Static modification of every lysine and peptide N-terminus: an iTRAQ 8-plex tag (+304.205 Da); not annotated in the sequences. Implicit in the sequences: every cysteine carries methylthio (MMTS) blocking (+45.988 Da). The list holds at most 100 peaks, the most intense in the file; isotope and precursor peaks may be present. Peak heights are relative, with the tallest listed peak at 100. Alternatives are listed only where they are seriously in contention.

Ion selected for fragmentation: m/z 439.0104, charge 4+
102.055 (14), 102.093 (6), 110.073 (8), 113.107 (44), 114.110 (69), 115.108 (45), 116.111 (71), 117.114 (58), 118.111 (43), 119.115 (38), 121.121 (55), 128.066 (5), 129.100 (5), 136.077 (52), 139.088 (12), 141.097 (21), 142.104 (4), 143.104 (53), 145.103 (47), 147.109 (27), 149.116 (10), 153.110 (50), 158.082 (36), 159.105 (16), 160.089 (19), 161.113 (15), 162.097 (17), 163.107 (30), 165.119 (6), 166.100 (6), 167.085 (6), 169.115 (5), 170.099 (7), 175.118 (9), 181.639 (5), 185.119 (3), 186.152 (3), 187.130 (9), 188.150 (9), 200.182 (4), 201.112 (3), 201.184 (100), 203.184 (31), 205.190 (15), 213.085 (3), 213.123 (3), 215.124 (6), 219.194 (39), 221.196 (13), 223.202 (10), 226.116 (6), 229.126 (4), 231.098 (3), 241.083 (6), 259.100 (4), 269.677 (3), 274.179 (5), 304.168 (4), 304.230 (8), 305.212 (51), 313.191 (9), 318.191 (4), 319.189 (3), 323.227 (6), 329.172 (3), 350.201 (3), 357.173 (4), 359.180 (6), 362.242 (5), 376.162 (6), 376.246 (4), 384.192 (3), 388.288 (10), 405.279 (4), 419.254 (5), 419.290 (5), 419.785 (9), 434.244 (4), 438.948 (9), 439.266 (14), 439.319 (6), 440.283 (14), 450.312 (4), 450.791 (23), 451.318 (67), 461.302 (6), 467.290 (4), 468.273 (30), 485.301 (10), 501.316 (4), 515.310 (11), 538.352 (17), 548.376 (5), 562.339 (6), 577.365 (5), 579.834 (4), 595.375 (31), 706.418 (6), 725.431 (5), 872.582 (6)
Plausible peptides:
- YKEEGSK | 99%
PTMs: only the fixed ones | Monoisotopic mass: 1752.0186 Da | Matched intensity: 45% | Backbone bonds with an ion: 6 of 6 | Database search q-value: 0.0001 | Observed mass: 1752.012 Da
Assignments: 116.111 reporter ion, 114.110 reporter ion, 451.318 y(1), 117.114 reporter ion, 121.121 reporter ion, 136.077 imm. Y, 305.212 cleaved tag, 115.108 reporter ion, 113.107 reporter ion, 118.111 reporter ion, 119.115 reporter ion, 595.375 y(3), 468.273 b(1), 450.791 b(2)^2, 538.352 y(2), 102.055 imm. E, 515.310 b(3)^2, 872.582 a(2), 577.365 y(3)-H2O, 579.834 b(4)^2, 269.677 y(2)^2

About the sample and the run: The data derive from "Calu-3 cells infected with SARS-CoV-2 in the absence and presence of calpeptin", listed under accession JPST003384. Taxonomy: Homo sapiens. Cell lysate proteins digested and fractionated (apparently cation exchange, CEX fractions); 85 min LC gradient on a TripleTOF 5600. Sample conditions: strain: Calu-3; material: cells. Protein digestion was performed with trypsin. Data were collected on TripleTOF 5600.